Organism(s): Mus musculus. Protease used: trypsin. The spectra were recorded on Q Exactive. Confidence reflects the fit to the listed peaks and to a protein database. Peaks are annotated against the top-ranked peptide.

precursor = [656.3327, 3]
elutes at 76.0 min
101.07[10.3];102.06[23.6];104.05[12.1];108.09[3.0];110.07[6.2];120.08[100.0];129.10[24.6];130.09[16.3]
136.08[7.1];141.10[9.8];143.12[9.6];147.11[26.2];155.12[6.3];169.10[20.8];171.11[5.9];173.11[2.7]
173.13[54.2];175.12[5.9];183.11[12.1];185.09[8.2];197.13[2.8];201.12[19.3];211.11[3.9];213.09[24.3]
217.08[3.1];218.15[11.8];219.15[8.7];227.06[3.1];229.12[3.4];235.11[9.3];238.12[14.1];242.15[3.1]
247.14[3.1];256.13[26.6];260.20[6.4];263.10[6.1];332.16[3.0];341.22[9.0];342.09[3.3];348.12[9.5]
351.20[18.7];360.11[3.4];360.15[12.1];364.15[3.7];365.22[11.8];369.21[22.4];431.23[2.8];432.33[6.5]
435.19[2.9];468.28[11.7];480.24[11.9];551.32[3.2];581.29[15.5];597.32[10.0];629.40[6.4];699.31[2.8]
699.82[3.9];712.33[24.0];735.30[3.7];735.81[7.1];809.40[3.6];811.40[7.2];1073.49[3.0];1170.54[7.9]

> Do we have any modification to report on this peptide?
No, there is none to report.

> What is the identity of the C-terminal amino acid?
K (lysine).

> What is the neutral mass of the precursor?
Taking the proton mass 1.00728 off the m/z and then multiplying by 3 gives 1965.976 Da.

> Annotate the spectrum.
imm. E	102.06
imm. M	104.05
imm. F	120.08
y1-H2O	129.10
y1-NH3	130.09
int. PA-CO	141.10
y1	147.11
int. PA	169.10
a2	173.13
y3²⁺	183.11
int. PD-CO	185.09
b2	201.12
int. VE-H2O	211.11
int. PD	213.09
int. TD	217.08
y2	218.15
int. FV-CO	219.15
int. VE	229.12
int. DF-CO	235.11
int. PAS-H2O	238.12
int. FV	247.14
int. PAS	256.13
int. DF	263.10
int. VMT	332.16
a4	341.22
int. MTD	348.12
b4-H2O	351.20
int. PDF	360.15
int. TDF	364.15
y3	365.22
b4	369.21
int. TDFA	435.19
int. PASLV	468.28
y4	480.24
b6-H2O	551.32
y5	581.29
int. PASLVE	597.32
y6	712.33
y7	811.40
y9	1073.49
y10	1170.54

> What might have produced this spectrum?
#1 SLPASLVEPDFVMTDFAK, 99%

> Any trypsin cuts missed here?
Zero missed sites.

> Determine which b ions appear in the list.
b2 and b4.

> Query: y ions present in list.
y1, y2, y3, y4, y5, y6, y7, y9 and y10.